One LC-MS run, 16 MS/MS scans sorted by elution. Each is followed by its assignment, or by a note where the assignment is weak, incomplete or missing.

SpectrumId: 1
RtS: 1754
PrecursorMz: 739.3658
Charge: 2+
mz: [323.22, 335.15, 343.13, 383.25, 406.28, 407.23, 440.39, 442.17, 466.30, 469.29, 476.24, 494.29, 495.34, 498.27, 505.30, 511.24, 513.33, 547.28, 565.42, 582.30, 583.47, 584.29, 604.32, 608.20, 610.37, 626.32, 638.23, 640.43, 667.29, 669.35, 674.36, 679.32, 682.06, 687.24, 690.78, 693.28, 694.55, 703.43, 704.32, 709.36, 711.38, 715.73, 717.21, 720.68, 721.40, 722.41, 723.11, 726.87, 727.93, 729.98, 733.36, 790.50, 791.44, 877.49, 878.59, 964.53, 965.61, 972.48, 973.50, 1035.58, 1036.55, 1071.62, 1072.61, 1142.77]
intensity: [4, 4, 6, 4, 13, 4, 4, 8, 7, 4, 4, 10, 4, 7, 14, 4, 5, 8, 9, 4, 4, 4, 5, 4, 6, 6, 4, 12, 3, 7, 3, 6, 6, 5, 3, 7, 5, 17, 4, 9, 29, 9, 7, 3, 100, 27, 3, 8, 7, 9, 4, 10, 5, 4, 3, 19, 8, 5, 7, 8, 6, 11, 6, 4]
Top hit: not identified

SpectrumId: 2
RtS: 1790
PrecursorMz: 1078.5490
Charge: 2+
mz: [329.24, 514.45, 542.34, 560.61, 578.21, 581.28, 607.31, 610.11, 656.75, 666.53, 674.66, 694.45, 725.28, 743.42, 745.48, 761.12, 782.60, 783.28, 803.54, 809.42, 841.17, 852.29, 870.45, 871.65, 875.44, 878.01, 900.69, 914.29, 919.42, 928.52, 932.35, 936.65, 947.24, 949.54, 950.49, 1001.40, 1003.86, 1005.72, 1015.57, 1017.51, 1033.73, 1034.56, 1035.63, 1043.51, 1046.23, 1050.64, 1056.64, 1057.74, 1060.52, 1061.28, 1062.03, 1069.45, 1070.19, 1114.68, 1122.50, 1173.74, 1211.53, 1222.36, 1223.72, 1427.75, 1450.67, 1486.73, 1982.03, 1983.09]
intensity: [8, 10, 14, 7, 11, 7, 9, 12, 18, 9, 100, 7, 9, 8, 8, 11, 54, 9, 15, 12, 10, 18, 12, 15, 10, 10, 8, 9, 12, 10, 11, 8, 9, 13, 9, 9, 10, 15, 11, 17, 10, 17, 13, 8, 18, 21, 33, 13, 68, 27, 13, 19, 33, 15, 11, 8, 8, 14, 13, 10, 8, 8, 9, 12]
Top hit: VFGSSDTDITVVHQQGPGRR 80%; something else 20%
Assigned peaks: y5 at 542.34; y12^2+ at 674.66; b7 at 694.45; y14^2+ at 782.60; b8 at 809.42; y9-NH3 at 1017.51; y9 at 1034.56; y9 isotope at 1035.63; p-H2O^2+ at 1069.45; b11 at 1122.50; b14 at 1486.73; b19 at 1982.03; b19 isotope at 1983.09

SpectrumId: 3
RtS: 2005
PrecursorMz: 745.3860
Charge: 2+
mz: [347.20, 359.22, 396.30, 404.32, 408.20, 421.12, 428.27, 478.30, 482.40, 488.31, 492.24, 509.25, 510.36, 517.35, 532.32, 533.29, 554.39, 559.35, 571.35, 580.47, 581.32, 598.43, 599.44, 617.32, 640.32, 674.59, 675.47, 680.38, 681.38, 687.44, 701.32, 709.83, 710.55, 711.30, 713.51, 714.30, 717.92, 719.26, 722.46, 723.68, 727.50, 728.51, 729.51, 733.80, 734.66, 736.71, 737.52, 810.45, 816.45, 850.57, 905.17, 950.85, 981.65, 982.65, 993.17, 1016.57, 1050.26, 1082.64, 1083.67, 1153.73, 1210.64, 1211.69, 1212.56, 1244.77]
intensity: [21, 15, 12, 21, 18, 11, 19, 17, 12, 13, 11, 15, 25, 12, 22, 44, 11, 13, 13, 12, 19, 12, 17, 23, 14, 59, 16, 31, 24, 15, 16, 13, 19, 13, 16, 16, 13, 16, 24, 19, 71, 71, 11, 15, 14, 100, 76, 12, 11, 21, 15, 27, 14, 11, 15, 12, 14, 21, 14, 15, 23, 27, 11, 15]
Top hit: STALTAEEQAEIAR 45%; something else 55%
Assigned peaks: y3 at 359.22; y4 at 488.31; a6 at 517.35; y5 at 559.35; b7 at 674.59; b7 isotope at 675.47; y6 at 687.44; p-H2O^2+ at 736.71; y7 at 816.45; y9 at 1016.57; b12 at 1244.77

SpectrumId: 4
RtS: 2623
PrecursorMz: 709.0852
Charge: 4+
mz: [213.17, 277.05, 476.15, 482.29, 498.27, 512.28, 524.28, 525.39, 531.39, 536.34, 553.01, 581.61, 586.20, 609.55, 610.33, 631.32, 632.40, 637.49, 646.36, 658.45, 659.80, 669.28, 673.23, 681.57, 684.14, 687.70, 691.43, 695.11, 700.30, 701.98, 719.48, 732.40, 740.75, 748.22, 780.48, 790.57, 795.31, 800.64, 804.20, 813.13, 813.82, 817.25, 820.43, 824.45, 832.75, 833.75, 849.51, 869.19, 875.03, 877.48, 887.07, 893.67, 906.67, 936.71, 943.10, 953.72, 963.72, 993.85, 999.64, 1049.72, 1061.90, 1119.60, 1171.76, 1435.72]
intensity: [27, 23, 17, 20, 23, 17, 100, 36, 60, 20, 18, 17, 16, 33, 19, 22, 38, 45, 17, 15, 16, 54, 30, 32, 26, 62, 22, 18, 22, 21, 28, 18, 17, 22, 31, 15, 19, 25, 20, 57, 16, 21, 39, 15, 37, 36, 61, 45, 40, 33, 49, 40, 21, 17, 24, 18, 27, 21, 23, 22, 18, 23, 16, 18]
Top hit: LDMPAYEKTTPVLNSNEDFTPWHQ 35%; something else 65%
Assigned peaks: y11^2+ at 687.70; b6 at 691.43; b7 at 820.43; y22^3+ at 869.19

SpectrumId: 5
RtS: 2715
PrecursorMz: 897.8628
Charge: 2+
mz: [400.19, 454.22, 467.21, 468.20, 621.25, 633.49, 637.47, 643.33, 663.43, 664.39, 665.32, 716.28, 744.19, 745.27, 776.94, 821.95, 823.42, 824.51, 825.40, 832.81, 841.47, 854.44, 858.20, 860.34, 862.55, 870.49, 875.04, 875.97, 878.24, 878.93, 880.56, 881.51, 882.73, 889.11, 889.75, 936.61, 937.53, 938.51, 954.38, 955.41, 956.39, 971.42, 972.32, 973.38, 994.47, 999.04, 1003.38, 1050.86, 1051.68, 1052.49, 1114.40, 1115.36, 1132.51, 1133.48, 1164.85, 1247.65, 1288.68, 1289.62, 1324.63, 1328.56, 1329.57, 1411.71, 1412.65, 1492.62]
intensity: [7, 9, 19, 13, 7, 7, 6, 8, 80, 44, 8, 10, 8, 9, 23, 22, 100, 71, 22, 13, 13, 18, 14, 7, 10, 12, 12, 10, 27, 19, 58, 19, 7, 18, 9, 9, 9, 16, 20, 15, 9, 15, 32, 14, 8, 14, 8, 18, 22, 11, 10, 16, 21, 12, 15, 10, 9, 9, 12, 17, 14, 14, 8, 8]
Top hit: not identified

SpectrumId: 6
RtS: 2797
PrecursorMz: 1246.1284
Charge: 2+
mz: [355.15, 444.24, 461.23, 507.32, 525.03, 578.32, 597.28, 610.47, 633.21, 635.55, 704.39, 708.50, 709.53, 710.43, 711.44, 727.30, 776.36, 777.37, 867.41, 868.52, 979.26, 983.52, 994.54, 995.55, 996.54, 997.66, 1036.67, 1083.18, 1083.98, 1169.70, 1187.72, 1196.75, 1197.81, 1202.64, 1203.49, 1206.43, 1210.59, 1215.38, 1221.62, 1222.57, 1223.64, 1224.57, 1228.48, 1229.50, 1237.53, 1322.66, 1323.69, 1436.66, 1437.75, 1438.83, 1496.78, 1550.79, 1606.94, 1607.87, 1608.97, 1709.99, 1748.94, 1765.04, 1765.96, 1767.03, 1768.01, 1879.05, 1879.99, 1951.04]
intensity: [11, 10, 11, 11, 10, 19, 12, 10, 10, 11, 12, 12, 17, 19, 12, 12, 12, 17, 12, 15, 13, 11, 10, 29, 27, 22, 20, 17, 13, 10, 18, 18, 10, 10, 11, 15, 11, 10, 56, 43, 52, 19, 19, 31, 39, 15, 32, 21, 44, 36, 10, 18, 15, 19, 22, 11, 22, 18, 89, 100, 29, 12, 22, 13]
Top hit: no reliable match

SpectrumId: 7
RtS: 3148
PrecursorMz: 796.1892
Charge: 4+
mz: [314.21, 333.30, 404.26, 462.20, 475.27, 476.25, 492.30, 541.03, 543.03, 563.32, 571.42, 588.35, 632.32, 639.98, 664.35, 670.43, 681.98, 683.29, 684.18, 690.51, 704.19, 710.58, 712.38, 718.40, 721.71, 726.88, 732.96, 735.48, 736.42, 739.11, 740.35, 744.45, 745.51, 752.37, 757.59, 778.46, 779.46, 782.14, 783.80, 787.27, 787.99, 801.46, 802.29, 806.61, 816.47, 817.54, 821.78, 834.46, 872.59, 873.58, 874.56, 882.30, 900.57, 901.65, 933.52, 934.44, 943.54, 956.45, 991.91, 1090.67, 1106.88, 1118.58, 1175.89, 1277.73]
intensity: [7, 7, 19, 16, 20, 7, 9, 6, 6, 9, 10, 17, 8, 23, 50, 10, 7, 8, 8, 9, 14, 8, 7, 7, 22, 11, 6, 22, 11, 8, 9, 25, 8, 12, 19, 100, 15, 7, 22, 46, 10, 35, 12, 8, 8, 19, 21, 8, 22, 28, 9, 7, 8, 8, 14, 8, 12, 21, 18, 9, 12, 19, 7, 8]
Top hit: SKVAERPAVVVLIGGTDDKPAMIVATTESAR 90%
PTMs: none | Precursor error: +3.2 ppm | From protein: Alanine--tRNA ligase (alaS, U1F2J0) | Protein's organism: Cutibacterium granulosum
Assigned peaks: y3 at 333.30; y4 at 462.20; y5 at 563.32; y6 at 664.35; b13^2+ at 681.98; b14^2+ at 710.58; y7-NH3 at 718.40; y7 at 735.48; y7 isotope at 736.42; b15^2+ at 739.11; b23^3+ at 783.80; y8-H2O or b24^3+ at 816.47; y8 at 834.46; y17^2+ at 882.30; b22^2+ or b11-H2O at 1118.58

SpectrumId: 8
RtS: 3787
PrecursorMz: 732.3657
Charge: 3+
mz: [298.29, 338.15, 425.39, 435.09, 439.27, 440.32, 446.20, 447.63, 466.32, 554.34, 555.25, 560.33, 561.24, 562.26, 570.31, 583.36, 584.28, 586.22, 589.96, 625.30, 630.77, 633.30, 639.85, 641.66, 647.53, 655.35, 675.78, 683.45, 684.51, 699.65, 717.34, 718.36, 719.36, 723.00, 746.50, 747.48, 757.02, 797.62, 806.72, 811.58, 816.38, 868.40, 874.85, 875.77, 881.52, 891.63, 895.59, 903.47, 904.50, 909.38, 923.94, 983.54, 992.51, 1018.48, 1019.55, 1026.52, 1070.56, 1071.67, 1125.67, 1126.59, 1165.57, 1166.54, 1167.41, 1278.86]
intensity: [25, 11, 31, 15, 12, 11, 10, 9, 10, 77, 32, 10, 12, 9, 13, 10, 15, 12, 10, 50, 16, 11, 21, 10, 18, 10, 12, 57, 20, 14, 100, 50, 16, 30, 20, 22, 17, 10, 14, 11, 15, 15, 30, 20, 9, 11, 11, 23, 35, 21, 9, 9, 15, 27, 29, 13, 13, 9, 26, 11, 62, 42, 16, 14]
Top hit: no reliable match

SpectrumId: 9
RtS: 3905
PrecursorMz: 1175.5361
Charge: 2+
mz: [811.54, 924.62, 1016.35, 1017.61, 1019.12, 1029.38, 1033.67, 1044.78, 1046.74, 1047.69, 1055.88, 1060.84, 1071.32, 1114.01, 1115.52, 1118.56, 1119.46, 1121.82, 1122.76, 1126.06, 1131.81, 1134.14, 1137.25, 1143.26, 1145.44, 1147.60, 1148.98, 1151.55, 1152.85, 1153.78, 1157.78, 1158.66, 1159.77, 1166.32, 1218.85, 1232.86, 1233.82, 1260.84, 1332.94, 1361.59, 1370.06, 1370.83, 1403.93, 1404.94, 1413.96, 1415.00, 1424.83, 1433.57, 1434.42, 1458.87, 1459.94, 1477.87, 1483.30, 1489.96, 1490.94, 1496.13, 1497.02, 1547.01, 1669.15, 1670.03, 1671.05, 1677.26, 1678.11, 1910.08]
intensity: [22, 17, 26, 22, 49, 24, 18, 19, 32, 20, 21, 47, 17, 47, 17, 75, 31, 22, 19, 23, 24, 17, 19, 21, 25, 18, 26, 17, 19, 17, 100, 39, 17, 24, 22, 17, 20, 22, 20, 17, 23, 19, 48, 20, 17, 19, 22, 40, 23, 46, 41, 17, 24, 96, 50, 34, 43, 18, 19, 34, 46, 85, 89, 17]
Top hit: none found

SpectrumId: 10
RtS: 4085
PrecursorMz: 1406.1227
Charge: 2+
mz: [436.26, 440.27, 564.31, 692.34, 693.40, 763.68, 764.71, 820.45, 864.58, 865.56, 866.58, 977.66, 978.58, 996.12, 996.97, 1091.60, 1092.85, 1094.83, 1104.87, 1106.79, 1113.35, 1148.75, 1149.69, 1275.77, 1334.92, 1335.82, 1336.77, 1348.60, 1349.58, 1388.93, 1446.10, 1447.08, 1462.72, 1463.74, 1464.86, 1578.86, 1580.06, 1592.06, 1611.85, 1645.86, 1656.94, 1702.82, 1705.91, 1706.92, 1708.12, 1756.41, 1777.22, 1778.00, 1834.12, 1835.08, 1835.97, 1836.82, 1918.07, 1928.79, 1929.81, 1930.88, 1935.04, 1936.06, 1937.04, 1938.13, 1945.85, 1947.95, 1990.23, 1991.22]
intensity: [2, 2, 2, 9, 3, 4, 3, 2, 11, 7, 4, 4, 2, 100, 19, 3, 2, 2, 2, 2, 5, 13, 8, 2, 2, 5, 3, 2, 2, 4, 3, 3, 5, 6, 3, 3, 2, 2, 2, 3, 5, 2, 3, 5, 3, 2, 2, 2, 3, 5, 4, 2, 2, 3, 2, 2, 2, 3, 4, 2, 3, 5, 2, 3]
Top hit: unidentified

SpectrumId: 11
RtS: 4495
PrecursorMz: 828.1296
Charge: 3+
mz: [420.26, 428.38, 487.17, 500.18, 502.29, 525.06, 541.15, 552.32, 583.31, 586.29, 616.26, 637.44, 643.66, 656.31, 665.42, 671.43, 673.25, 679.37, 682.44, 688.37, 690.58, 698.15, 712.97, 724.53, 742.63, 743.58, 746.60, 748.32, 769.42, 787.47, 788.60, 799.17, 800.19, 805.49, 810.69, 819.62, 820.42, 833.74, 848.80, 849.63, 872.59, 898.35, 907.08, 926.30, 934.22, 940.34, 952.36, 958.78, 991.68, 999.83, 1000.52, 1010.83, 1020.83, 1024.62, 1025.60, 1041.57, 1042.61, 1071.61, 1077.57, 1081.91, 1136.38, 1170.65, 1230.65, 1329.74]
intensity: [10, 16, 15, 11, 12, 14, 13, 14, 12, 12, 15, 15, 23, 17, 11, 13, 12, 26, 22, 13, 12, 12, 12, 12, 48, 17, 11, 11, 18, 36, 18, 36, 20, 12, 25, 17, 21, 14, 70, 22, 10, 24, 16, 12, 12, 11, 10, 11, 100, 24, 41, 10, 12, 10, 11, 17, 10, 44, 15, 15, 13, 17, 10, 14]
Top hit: MLSAVDAVVLPGVGALGTAMANLRR 80%; something else 20%
Assigned peaks: b5 at 502.29; y13^2+ at 665.42; b7 at 688.37; y15^2+ at 742.63; b8-H2O at 769.42; b8 at 787.47; b8 isotope at 788.60; y16^2+ at 799.17; y17^2+ at 848.80; y18^2+ at 898.35; y12 at 1230.65; y13 at 1329.74

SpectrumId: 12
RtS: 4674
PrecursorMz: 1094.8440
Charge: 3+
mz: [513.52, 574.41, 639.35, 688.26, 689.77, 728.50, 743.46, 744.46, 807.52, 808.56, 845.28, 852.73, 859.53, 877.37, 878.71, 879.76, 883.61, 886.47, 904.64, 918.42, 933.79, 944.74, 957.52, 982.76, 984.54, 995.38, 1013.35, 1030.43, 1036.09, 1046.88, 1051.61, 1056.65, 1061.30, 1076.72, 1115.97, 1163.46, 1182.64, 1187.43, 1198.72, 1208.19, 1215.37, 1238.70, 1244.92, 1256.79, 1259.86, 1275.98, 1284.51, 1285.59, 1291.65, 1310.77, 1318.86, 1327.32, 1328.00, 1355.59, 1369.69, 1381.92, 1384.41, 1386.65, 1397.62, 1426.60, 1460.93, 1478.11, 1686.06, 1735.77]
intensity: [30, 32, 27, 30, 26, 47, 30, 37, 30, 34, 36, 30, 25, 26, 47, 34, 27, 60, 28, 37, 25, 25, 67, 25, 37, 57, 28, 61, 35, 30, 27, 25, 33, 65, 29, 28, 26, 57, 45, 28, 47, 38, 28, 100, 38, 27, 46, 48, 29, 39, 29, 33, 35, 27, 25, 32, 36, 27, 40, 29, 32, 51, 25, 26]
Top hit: no confident match

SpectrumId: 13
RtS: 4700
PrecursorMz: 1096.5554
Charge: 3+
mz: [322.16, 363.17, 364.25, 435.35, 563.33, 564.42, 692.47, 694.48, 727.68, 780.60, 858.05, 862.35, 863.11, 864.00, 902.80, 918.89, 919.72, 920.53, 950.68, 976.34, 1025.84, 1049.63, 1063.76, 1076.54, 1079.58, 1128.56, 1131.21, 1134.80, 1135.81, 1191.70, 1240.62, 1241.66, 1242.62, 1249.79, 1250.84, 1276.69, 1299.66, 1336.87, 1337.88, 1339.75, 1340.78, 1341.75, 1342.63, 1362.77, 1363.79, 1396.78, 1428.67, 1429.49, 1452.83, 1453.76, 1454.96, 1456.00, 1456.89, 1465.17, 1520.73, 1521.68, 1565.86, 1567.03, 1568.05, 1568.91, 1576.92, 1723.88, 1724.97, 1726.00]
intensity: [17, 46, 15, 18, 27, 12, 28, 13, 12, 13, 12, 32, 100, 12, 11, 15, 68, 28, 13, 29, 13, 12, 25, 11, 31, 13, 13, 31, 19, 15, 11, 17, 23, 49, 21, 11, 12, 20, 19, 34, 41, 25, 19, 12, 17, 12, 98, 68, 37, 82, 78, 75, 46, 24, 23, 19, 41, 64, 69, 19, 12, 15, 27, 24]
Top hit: none found

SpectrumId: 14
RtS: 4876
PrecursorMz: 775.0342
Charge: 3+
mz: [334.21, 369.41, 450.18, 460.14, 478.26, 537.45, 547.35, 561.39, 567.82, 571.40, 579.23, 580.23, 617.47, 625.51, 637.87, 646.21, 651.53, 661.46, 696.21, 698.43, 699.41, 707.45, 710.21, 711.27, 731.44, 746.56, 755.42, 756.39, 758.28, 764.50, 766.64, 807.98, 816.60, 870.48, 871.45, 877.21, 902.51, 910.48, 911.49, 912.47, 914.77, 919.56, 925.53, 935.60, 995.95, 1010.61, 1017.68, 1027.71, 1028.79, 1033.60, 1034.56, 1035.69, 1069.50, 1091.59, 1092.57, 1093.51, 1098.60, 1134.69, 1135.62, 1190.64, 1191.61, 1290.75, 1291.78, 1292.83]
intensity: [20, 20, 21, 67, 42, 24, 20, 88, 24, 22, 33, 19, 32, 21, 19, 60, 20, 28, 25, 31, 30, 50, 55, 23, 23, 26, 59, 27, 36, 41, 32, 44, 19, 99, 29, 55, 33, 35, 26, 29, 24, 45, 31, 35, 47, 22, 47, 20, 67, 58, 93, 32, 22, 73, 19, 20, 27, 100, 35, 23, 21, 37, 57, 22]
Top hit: unknown

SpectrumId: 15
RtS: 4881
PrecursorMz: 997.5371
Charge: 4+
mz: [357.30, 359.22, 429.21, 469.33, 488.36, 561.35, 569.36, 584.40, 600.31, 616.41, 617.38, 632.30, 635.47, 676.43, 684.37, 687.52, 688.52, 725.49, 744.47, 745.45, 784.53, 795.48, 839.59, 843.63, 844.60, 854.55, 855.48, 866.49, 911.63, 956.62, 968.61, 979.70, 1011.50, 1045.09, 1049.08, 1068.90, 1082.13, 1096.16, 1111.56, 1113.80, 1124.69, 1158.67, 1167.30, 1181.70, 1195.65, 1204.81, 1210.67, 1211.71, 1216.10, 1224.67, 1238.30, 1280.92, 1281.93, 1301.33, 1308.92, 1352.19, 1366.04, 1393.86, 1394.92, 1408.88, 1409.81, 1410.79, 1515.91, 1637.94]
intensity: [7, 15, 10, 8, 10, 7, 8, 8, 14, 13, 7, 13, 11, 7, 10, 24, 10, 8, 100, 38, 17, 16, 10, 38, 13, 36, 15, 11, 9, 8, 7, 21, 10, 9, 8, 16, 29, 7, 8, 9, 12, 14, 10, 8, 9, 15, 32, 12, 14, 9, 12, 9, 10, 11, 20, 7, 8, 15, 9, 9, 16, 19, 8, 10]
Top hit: AAIEEGIVAGGGSALIHASANLADKLGLEGDELVGAQIVEK as its M+1 isotope 90%
PTMs: none
Assigned peaks: y4 at 488.36; y5 at 616.41; y5 isotope at 617.38; b7 at 684.37; y6 at 687.52; y6 isotope at 688.52; y7 at 744.47; y7 isotope at 745.45; y8 at 843.63; y8 isotope at 844.60; b9 at 854.55; b9 isotope at 855.48; b10 at 911.63; y9 at 956.62; b11 at 968.61; y32^3+ at 1045.09; y20^2+ at 1049.08; y33^3+ at 1068.90; b37^3+ at 1167.30; b38^3+ at 1204.81; b26^2+ at 1216.10; b16 at 1409.81; b32^2+ at 1515.91

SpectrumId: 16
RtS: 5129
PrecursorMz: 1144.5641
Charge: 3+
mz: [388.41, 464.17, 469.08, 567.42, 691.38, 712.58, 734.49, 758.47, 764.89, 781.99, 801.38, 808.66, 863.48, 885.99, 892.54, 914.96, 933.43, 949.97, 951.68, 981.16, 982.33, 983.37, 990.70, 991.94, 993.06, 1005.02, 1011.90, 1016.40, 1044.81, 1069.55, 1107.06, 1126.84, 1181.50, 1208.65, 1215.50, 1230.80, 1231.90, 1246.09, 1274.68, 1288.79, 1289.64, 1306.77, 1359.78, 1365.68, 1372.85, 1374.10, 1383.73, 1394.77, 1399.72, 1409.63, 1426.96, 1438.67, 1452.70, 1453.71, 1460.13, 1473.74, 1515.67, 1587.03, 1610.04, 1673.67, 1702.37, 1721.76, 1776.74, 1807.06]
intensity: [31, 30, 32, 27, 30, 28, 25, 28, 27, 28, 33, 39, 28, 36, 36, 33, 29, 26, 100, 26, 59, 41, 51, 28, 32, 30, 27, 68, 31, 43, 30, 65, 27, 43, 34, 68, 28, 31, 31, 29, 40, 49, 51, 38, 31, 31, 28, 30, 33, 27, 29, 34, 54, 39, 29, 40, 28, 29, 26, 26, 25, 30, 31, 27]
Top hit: unidentified

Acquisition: Sample: Cutibacterium granulosum DSM 20700. The digestion used trypsin. Instrument and fragmentation method: Orbitrap Fusion Lumos, CID. Expect fragment mass errors of up to 0.5 m/z.